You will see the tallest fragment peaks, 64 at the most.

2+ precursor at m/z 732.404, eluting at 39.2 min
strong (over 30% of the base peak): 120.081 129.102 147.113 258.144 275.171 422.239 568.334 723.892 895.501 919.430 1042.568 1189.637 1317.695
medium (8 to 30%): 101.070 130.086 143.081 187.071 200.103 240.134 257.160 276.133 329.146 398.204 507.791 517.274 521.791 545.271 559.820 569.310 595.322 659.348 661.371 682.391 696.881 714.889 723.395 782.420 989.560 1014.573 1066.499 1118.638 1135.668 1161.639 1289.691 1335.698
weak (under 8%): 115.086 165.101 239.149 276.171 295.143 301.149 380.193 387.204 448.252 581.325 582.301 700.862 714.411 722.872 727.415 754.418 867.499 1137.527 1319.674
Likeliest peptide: AAGEPRSLLFFQK, secure, 99%
Calculated mass: 1462.7932 Da; Intensity explained: 83%; Bonds covered: 10 of 12
Peak assignments: 147.113 y1; 275.171 y2; 422.239 y3; 569.310 y4; 682.391 y5; 1135.668 y9; 568.334 y9^2; 661.371 y11^2; 696.881 y12^2; 143.081 b2; 200.103 b3; 329.146 b4; 582.301 b6; 782.420 b8; 895.501 b9; 448.252 b9^2; 1042.568 b10; 521.791 b10^2; 1189.637 b11; 595.322 b11^2; 1317.695 b12; 659.348 b12^2; 129.102 y1-H2O; 130.086 y1-NH3; 257.160 y2-H2O; 258.144 y2-NH3; 1118.638 y9-NH3; 559.820 y9-NH3^2; 115.086 a2; 301.149 a4; 754.418 a8; 867.499 a9; 1014.573 a10; 1161.639 a11; 723.395 prec-H2O^2; 723.892 prec-NH3^2; 187.071 GE internal; 276.133 FQ internal; 295.143 FF internal; 101.070 imm Q; 120.081 imm F

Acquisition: Sample conditions: run type: standard. The data were collected using HCD fragmentation. Origin: chemical peptide synthesis.